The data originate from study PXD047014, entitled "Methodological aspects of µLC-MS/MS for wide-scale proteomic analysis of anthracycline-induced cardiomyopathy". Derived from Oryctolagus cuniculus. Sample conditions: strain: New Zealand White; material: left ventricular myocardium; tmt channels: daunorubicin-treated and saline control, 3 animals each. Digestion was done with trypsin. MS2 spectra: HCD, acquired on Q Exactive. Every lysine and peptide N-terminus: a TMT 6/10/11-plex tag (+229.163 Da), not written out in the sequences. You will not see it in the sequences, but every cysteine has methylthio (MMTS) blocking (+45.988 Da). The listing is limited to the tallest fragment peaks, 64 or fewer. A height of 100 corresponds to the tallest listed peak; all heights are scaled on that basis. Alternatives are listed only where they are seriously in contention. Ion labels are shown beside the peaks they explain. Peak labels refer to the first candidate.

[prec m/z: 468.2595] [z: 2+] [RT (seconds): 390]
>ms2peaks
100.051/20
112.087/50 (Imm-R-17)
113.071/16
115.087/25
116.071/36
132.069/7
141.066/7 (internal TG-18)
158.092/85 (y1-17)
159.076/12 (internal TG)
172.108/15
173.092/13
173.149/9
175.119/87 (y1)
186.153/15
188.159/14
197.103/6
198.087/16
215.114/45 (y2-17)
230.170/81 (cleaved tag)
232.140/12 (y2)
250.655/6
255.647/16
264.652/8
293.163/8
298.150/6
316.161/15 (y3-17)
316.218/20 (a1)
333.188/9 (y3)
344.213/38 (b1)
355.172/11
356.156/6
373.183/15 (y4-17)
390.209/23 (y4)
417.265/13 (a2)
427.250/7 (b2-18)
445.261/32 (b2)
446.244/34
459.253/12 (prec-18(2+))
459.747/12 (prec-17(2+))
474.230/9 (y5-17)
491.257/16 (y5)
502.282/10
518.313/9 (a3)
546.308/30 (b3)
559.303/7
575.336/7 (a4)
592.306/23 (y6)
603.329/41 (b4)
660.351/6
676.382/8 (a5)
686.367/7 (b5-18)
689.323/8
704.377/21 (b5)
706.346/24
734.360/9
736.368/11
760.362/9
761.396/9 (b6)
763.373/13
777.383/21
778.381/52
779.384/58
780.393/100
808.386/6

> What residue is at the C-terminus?
It is arginine (R).

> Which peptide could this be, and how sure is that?
NTTGTGR - 98%

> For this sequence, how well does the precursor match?
The error is +1.0 ppm, given a calculated m/z of 468.2590.

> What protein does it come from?
Large ribosomal subunit protein eL37 (RPL37, U3KPD5), residues 57 to 63.

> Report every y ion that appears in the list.
y1, y2, y3, y4, y5 and y6.

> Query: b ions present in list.
b1, b2, b3, b4, b5 and b6.